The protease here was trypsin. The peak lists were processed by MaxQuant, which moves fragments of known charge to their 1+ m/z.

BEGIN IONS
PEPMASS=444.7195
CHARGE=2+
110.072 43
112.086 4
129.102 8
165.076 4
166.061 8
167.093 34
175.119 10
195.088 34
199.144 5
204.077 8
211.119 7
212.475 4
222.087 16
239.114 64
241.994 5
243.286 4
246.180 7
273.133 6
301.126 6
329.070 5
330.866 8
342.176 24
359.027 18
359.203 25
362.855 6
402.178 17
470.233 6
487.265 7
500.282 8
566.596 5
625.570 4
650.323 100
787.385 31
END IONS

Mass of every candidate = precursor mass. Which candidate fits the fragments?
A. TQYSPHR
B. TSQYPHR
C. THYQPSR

Which one? C, THYQPSR.

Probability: 99%
Annotated peaks: imm. H at 110.07, imm. R-NH3 at 112.09, y1 at 175.12, a2 at 211.12, b2 at 239.11, y3-NH3 at 342.18, y3 at 359.20, b3 at 402.18, y4-NH3 at 470.23, y4 at 487.27, y5 at 650.32, y6 at 787.39